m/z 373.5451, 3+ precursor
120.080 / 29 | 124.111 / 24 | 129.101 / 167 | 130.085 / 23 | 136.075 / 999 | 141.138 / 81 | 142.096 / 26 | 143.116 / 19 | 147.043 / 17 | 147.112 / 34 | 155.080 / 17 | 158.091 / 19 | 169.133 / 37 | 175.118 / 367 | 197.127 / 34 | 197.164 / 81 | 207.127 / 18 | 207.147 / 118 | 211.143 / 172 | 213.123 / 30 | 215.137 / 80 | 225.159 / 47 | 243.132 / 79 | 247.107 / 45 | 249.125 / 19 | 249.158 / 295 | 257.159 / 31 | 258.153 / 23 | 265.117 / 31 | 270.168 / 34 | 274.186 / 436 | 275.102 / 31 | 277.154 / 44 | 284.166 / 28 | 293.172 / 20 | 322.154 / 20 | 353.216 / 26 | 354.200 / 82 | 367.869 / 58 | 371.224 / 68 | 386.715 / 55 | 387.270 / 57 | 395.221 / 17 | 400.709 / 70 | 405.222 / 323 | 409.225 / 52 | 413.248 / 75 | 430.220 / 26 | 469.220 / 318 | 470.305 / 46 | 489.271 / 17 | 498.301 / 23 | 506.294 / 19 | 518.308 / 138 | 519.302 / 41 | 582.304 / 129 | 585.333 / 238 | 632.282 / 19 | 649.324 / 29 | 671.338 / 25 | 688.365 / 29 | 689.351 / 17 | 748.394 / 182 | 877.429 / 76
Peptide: KIEYDT(-18.01)LVR
Confidence: very likely
Lower-ranked matches: nothing close
Mods: dehydration on T6 | Formula: C51H83N13O15 | Error: +0.3 ppm | From protein: Obg-like ATPase 1 (ola-1, P91917) | Location: 179-187 | Species: Caenorhabditis elegans | Precursor neutral mass: 1117.613 Da
Marked peaks: 136.075 = Imm-Y, 274.186 = y2, 175.118 = y1, 585.333 = y5, 748.394 = y6, 354.200 = b3-NH3, 215.137 = int. IE-CO, 243.132 = int. IE, 877.429 = y7, 371.224 = b3, 367.869 = precursor-NH3^3+, 387.270 = y3, 225.159 = b2-NH3, 470.305 = y4, 169.133 = int. T(-18.01)L-CO, 197.127 = int. T(-18.01)L, 257.159 = y2-NH3, 284.166 = y5-H2O^2+, 430.220 = y7-H2O^2+, 353.216 = b3-H2O, 293.172 = y5^2+, 158.091 = y1-NH3, 632.282 = b5-NH3

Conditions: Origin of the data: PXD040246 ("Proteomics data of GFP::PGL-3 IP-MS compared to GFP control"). Organism(s): Caenorhabditis elegans. Immunoprecipitation-mass spectrometry was used to identify protein components of PGL granules in heat-stressed Caenorhabditis elegans embryos. GFP::PGL-3 was pulled down with GFP-Trap beads from extracts of embryos grown at 26 °C and compared with a GFP-only control pull-down. The proteins underwent trypsin digestion. MS instrument: Orbitrap Exploris 480 | fragmentation: HCD.